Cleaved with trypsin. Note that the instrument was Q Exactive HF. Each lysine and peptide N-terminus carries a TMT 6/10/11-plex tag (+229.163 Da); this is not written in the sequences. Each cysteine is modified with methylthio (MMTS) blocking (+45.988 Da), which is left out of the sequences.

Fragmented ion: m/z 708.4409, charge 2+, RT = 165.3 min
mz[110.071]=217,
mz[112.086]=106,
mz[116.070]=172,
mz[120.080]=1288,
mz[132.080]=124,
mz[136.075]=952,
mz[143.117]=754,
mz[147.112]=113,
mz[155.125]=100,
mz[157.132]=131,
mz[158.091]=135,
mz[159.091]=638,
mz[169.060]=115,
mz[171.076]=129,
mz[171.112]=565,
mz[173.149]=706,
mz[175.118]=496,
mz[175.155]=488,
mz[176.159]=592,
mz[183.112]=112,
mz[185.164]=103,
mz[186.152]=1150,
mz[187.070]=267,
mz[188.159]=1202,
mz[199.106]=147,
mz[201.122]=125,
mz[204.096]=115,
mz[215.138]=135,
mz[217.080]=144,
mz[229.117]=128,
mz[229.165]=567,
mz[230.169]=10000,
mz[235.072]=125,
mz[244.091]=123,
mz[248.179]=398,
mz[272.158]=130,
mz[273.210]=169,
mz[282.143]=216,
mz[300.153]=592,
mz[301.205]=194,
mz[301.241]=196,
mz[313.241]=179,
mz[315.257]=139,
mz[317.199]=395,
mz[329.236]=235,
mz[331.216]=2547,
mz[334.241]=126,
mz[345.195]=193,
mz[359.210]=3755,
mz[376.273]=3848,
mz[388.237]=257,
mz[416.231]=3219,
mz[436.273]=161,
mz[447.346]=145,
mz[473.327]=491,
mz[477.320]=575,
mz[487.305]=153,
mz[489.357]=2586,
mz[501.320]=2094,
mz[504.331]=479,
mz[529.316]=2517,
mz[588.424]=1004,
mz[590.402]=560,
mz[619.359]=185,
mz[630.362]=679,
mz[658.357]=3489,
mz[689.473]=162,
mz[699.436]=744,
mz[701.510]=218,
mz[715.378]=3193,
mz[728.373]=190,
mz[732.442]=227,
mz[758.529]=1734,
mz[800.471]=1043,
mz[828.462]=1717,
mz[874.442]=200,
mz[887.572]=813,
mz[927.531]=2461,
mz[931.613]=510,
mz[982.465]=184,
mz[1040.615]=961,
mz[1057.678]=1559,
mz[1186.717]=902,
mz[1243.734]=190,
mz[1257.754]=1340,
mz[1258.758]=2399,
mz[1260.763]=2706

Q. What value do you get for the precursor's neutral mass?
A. 1414.867 Da, calculated as (m/z − 1.00728) × 2.

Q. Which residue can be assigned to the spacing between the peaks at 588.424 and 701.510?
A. The interval measures 113.086 and matches leucine or isoleucine (L/I), residue mass 113.084.

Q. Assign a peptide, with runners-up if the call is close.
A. EGLEGLVLK, 99%

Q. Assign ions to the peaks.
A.
143.117  internal-GL-CO
169.060  internal-EG-H2O
171.112  internal-GL
187.070  internal-EG
230.169  intact tag
282.143  internal-GLE-H2O
300.153  internal-GLE
331.216  a1
359.210  b1
376.273  y1
388.237  a2
416.231  b2
489.357  y2
501.320  a3
529.316  b3
588.424  y3
630.362  a4
658.357  b4
699.436  prec-H2O++
701.510  y4
715.378  b5
758.529  y5
800.471  a6
828.462  b6
887.572  y6
927.531  b7
1040.615  b8
1057.678  y8

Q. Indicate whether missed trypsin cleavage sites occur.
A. No.

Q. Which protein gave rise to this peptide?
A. DNA ligase 3 (Lig3, P97386, Mus musculus), residues 657 to 665 (shared; other genes: 2).